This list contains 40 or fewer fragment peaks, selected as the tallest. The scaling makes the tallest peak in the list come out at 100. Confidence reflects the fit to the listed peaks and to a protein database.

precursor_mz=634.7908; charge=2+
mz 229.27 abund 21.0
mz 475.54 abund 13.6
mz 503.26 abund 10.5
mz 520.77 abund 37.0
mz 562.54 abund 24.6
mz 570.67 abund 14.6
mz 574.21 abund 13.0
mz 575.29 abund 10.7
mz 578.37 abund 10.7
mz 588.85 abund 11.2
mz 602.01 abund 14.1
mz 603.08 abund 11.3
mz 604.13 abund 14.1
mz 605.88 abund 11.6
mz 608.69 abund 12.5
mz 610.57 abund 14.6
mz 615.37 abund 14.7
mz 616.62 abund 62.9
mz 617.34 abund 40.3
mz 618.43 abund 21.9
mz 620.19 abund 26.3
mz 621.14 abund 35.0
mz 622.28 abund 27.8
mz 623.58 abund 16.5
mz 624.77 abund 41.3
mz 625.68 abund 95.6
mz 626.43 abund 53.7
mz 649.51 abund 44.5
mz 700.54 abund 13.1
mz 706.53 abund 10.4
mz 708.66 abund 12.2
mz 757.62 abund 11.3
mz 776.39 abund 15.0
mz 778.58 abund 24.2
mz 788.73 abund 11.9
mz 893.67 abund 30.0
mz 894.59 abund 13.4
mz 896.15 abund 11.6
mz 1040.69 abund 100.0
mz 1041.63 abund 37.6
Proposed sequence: VEFDESSTQAR (0.99)
Theoretical neutral mass: 1267.5681 Da
Precursor error: -0.8 ppm
Matched intensity: 43%
Bonds covered: 6 of 10
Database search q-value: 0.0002
Precursor neutral mass: 1267.567 Da
Order not fixed by the main ion series: V1-E2, T8-R11
Identified fragments: y9+ (1040.69); precursor-H2O++ (625.68); y6+ (649.51); y9+ M+1 (1041.63); y9++ (520.77); y8+ (893.67); y5+ (562.54); y7+ (778.58); b2+ (229.27); y4+ (475.54); y8+ M+1 (894.59)

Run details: Organism(s): Selaginella moellendorffii. Proteins were digested with trypsin. Acquired on Orbitrap Fusion Lumos. Fragments were measured at unit resolution, so match them within 0.5 m/z.